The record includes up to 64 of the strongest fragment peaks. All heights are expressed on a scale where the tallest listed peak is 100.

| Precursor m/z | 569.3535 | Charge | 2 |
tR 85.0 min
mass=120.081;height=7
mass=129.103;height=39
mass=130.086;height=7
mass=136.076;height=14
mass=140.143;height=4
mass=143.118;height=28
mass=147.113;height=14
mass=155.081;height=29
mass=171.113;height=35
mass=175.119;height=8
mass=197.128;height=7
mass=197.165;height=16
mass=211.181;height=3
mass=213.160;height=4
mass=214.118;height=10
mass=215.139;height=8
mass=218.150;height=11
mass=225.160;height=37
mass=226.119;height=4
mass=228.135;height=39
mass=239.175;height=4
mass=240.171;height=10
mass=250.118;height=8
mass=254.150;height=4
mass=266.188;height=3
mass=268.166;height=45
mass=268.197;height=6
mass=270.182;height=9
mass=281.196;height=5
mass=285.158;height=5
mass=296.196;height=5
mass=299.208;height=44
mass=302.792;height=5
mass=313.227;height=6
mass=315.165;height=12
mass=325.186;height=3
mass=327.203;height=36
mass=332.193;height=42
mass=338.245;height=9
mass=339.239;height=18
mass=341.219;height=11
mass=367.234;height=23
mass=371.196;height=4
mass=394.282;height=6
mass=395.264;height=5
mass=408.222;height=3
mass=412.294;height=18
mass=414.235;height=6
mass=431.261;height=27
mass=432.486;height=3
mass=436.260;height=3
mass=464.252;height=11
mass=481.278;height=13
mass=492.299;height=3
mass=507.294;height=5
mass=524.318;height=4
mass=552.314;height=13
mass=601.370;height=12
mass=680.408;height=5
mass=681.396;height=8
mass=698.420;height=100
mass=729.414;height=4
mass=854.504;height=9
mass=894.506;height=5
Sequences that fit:
- IGIGVPGIVNAK (0.99)
Formula: C52H92N14O14 | Calculated monoisotopic mass: 1136.6917 Da | Precursor mass error: +0.6 ppm | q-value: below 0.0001 | Taxon: Proteus mirabilis | Order taken from the database: I1-G2, G7-I8
Fragment ions: {"y1-H2O": 129.103, "y1-NH3": 130.086, "a2": 143.118, "y1": 147.113, "b2": 171.113, "y2": 218.150, "internal GIG": 228.135, "internal GVP": 254.150, "b3-H2O": 266.188, "internal PGI": 268.166, "internal IGV": 270.182, "internal VNA": 285.158, "y3-NH3": 315.165, "internal IVN": 327.203, "y3": 332.193, "b4": 341.219, "internal IGVP": 367.234, "y4-NH3": 414.235, "y4": 431.261, "internal PGIVN": 481.278, "internal PGIVNA": 552.314, "y6": 601.370, "y7-NH3": 681.396, "y7": 698.420, "y9": 854.504}

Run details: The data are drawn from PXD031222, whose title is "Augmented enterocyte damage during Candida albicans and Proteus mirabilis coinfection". The study covers Candida albicans and Proteus mirabilis HI4320. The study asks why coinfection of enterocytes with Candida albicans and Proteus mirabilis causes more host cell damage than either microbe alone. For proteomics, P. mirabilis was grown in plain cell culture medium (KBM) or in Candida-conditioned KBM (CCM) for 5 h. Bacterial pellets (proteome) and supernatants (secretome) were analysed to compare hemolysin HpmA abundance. The protein sample was treated with trypsin for digestion. Spectrometer: Q Exactive HF.